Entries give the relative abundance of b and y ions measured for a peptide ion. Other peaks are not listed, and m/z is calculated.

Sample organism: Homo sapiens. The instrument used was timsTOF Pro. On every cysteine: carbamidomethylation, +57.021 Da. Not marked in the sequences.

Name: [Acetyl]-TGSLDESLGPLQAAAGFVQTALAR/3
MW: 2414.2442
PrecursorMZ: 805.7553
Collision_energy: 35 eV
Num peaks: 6
288.119 71 b3+
401.203 46 b4+
516.230 100 b5+
588.330 73 y12++
950.518 65 y19++
1008.031 42 y20++

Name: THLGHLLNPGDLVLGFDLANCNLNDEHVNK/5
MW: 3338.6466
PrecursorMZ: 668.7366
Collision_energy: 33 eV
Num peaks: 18
330.185 56 b6++
497.283 35 y4+
578.299 91 b11++
621.780 44 y10++
626.326 100 y5+
634.841 29 b12++
659.362 52 b6+
714.320 23 y12++
740.917 65 b14++
741.353 20 y6+
772.446 20 b7+
855.396 28 y7+
886.489 17 b8+
901.910 42 y15++
930.421 21 y16++
968.480 28 y8+
1082.522 8 y9+
1155.591 20 b11+

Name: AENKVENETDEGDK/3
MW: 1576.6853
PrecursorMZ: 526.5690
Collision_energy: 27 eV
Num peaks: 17
262.140 49 y2+
315.130 33 b3+
319.161 76 y3+
443.225 57 b4+
448.204 62 y4+
542.293 39 b5+
563.231 50 y5+
664.278 73 y6+
671.336 24 b6+
689.310 53 y12++
753.831 100 y13++
785.379 37 b7+
793.321 40 y7+
907.364 18 y8+
914.421 30 b8+
1036.406 8 y9+
1135.475 9 y10+

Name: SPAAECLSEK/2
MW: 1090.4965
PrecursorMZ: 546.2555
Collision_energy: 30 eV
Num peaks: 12
256.129 74 b3+
327.166 17 b4+
363.187 25 y3+
456.209 36 b5+
476.271 16 y4+
616.240 13 b6+
636.302 94 y5+
729.324 20 b7+
765.345 56 y6+
816.356 19 b8+
836.382 70 y7+
907.419 100 y8+

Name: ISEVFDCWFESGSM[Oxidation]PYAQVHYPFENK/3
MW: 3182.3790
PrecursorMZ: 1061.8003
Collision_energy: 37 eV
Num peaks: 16
261.156 62 y2+
330.166 100 b3+
429.234 38 b4+
634.320 70 y5+
691.330 58 b6+
746.865 86 y12++
851.360 41 b7+
892.409 86 y15++
935.925 29 y16++
1000.446 73 y17++
1037.440 57 b8+
1073.981 72 y18++
1167.020 81 y19++
1247.036 39 y20++
1304.549 99 y21++
1535.655 34 y25++

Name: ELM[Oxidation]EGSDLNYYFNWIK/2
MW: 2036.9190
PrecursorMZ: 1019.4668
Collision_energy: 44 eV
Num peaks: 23
243.134 37 b2+
260.197 36 y2+
390.169 100 b3+
446.276 58 y3+
519.212 5 b4+
560.319 35 y4+
576.233 37 b5+
663.265 44 b6+
707.388 78 y5+
778.292 35 b7+
870.451 40 y6+
891.376 23 b8+
1005.419 19 b9+
1033.514 40 y7+
1147.557 9 y8+
1168.483 27 b10+
1260.641 13 y9+
1375.668 61 y10+
1462.700 6 y11+
1478.614 11 b12+
1519.722 26 y12+
1592.657 11 b13+
1648.764 12 y13+

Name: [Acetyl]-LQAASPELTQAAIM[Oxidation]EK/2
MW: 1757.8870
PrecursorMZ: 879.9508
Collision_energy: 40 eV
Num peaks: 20
276.155 34 y2+
284.160 48 b2+
355.198 93 b3+
423.191 34 y3+
426.235 100 b4+
513.267 62 b5+
536.275 57 y4+
607.312 59 y5+
678.349 32 y6+
739.362 59 b7+
806.408 54 y7+
852.446 47 b8+
907.455 43 y8+
953.494 44 b9+
1020.539 46 y9+
1246.635 63 y11+
1333.667 27 y12+
1336.711 11 b13+
1404.704 35 y13+
1475.741 19 y14+

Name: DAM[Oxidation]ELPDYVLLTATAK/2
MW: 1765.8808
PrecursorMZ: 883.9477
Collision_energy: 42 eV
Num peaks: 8
319.198 13 y3+
334.107 30 b3+
463.149 61 b4+
491.282 56 y5+
576.233 100 b5+
717.451 56 y7+
816.519 57 y8+
1191.662 26 y11+

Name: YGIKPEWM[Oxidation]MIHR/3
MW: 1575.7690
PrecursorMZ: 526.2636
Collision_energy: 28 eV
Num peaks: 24
221.092 38 b2+
278.655 25 y4++
312.178 35 y2+
334.176 29 b3+
425.262 36 y3+
437.727 55 b7++
445.212 42 y6++
462.271 27 b4+
509.733 57 y7++
511.244 49 b8++
556.302 100 y4+
558.260 36 y8++
622.307 60 y9++
678.849 46 y10++
688.366 42 b6+
703.338 41 y5+
707.360 77 y11++
874.446 6 b7+
889.417 12 y6+
1018.460 25 y7+
1021.481 6 b8+
1115.512 56 y8+
1152.522 11 b9+
1243.607 29 y9+